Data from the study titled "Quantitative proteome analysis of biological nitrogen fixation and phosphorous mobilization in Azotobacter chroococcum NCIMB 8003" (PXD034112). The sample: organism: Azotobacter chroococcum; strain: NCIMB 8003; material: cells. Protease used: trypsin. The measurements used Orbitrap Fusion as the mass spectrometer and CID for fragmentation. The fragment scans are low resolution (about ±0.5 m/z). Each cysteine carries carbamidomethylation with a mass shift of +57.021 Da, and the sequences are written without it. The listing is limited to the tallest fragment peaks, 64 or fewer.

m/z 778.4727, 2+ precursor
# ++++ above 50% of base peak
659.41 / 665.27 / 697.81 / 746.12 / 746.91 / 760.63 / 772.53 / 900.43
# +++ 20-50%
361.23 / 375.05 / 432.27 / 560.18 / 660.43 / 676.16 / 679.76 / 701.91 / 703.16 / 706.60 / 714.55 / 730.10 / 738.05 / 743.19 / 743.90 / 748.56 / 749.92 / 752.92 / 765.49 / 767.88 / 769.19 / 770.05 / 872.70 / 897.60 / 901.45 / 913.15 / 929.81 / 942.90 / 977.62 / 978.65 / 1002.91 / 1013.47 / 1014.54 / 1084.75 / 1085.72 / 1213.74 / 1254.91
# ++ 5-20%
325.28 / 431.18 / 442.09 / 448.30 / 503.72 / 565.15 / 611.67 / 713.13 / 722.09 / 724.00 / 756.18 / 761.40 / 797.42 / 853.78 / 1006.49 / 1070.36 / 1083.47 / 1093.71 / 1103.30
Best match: AASIEALKIVQKER (firm)
Elemental formula: C68H122N20O21 | Precursor mass error: +13.8 ppm | Intensity explained: 26% | Residues the ladder does not order: A2-I4, V10-Q11, K12-R14
Fragment assignments: b4-H2O at 325.28; y3 at 432.27; y5 at 659.41; y5 M+1 at 660.43; y13++ at 743.19; precursor-H2O++ at 769.19; y6 at 772.53; b9 at 897.60; y7 at 900.43; y7 M+1 at 901.45; y8 at 1013.47; y9 at 1084.75; y9 M+1 at 1085.72; y10 at 1213.74